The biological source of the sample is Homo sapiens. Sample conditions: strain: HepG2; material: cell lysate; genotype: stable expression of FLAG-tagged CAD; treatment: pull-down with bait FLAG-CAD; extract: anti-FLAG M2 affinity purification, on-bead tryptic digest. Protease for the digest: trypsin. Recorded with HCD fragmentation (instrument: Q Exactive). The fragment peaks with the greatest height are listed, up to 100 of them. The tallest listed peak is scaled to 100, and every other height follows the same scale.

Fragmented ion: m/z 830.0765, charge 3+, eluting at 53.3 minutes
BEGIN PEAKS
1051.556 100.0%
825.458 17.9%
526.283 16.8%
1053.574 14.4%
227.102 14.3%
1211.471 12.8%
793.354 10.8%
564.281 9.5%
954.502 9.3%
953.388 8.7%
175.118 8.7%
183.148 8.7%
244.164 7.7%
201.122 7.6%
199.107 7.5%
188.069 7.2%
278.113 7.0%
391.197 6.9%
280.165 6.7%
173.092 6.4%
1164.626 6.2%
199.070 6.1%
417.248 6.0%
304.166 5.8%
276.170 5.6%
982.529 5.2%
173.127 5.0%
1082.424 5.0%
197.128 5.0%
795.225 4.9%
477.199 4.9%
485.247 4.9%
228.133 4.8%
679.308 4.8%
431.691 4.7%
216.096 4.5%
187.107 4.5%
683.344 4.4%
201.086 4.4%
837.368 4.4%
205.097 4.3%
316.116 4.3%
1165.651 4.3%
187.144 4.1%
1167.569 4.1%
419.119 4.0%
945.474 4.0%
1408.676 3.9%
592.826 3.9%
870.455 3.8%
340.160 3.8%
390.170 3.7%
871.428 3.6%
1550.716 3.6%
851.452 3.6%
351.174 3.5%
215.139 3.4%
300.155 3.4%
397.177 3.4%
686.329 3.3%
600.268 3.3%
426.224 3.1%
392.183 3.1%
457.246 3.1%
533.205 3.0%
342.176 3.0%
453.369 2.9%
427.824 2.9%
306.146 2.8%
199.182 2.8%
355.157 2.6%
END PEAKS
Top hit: (+57.02)-VFIM(+15.99)DNC(+57.02)EELIPEYLNFIR (confidence 40%)
Observed mass: 2487.208 Da
Assigned peaks: 175.118 y1; 825.458 y6; 954.502 y7; 1051.556 y8; 526.283 y8++; 1164.626 y9; 304.166 b2; 417.248 b3; 564.281 b4; 679.308 b5; 793.354 b6; 953.388 b7; 1082.424 b8; 1211.471 b9; 276.170 a2; 199.107 internal PE-CO; 227.102 internal PE; 228.133 internal LN; 391.197 internal YLN; 419.119 internal C(+57.02)EE